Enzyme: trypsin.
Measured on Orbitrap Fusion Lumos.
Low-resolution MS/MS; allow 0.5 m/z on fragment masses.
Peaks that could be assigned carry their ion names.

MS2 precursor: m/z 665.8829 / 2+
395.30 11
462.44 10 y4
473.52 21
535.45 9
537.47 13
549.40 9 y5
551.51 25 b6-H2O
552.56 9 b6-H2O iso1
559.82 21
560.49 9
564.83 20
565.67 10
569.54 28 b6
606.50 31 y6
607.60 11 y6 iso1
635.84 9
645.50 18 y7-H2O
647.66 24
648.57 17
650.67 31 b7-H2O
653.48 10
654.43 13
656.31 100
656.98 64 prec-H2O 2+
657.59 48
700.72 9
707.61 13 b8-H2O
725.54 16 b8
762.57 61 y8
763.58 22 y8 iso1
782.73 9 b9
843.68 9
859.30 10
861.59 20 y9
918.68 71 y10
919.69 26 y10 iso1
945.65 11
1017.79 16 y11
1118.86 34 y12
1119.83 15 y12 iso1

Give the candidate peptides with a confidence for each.
VITVGVVGGSDLSK (0.99)

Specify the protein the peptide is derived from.
Phosphomannomutase (SELMODRAFT_86440, D8R8D7), residues 35 to 48; number of other genes with the same peptide: 1.

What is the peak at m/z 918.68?
Identity of m/z 918.68: y10 - the last 10 residues (GVVGGSDLSK), charge 1+.

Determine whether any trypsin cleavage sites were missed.
It has none.